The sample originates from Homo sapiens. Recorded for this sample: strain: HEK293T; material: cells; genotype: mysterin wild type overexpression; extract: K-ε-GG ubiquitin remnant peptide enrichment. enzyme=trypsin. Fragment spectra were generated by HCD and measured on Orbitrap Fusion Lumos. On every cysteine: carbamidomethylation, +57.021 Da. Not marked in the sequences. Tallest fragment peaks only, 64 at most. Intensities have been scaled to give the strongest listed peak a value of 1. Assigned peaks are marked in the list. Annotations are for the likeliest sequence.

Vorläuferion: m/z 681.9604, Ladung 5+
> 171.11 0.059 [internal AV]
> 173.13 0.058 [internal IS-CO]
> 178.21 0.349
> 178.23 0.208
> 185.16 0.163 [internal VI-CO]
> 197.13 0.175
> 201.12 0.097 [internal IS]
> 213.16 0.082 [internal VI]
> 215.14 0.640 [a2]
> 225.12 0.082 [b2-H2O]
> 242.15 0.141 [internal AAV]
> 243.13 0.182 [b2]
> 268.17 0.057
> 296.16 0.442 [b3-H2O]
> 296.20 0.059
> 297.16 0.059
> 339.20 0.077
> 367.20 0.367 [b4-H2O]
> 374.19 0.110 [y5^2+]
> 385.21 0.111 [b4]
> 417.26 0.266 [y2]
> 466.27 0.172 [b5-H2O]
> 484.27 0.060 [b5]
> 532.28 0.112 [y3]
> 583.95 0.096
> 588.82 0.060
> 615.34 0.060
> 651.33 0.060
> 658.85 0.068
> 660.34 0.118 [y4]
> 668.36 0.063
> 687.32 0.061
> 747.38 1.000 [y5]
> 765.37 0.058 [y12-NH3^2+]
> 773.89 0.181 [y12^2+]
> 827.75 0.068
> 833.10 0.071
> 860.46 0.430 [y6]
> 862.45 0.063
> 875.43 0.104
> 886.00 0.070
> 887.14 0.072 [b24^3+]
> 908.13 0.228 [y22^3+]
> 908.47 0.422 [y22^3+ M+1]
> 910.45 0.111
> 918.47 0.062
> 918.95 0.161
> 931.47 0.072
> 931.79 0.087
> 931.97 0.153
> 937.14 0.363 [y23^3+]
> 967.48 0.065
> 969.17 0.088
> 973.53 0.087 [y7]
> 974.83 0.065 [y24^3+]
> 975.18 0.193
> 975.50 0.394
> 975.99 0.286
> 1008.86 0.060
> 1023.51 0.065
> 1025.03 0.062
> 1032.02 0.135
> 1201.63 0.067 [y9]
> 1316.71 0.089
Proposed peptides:
* EIAAVISPELEHLDKTLPTM(ox)NNLISQDK(gg)R	fairly high, 90%
Modifications: oxidation on M20 and a diglycine remnant of ubiquitin on K28 | Molecular formula: C146H245N41O50S | Share of listed intensity explained: 61% | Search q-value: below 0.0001 | Source protein: E3 ubiquitin-protein ligase RNF213 (RNF213, Q63HN8) | Position in protein: 4680-4708 | Taxon: Homo sapiens | Neutral mass: 3404.766 Da